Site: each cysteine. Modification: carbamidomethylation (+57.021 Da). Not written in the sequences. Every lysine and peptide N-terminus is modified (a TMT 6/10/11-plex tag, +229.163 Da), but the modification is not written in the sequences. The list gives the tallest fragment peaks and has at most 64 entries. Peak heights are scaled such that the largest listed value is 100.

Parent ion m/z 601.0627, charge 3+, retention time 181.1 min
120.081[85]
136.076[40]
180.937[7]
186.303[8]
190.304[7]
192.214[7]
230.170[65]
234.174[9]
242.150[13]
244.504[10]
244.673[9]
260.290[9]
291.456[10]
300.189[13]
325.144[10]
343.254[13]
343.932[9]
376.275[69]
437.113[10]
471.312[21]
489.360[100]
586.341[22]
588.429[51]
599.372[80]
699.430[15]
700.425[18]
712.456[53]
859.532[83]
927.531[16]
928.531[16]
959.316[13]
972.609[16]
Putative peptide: LQQLFIQLVLK (prob. 99%)
Molecular formula: C81[13C]8H151N17[15N]2O19; Calculated mass: 1800.1643 Da; Mass error: +1.1 ppm; Matched intensity: 72%; Backbone bonds with an ion: 9 of 10; From protein: Unconventional myosin-Id (MYO1D, O94832); Position in protein: 407-417; Taxon: Homo sapiens; Measured neutral mass: 1800.166 Da; Residues the ladder does not order: Q7-L8
Peaks accounted for: 489.36 (y2); 120.08 (immonium F); 859.53 (b5); 599.37 (b3); 376.28 (y1); 230.17 (intact tag); 712.46 (b4); 588.43 (y3); 471.31 (b2); 972.61 (b6); 343.25 (b1); 242.15 (int(QL))

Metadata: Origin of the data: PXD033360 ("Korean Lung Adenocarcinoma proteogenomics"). Taxon: Homo sapiens. enzyme=trypsin. Which instrument and fragmentation? Q Exactive and HCD.